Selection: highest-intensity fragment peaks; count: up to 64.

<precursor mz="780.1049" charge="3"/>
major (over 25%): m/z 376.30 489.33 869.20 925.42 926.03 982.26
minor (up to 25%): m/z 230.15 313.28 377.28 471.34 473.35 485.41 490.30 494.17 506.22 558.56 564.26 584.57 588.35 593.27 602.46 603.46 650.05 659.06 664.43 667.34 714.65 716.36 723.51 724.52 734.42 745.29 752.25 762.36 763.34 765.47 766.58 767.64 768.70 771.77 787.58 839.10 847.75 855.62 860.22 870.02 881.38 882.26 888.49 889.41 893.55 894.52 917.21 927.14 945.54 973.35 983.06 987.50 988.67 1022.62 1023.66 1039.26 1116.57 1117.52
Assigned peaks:
ion	m/z
y1 +K[+229.1629]	376.30
y2 +L	489.33
y4 +YL	765.47
y5 +Q	893.55
y6 +E	1022.62
b4	716.36
b6 +AT	888.49
b7 +V	987.50
b8 +E	1116.57
b10^2 +SL	659.06
b11^2 +E	723.51
b13^2 +QY	869.20
b14^2 +L	925.42
b15^2 +L	982.26
y2-H2O	471.34
b10-H2O^2	650.05
y3 or b9^2	602.46
y2+i	490.30
y4+i	766.58
b6+i	889.41
y5+i	894.52
b7+i	988.67
y6+i	1023.66
b8+i	1117.52
Best hit: [+229.1629]-M[+15.9949]EPLATVESLEQYLLK[+229.1629], probability 0.99
Elemental formula: C100[13C]8H178N20[15N]2O32S | Explained intensity: 65% | Species: Homo sapiens

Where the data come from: The sample comes from Homo sapiens. Sample conditions: fraction: 17. The proteins had been digested by trypsin. MS/MS on Orbitrap Fusion Lumos, fragmentation by CID. Fragment m/z values are accurate only to about 0.5.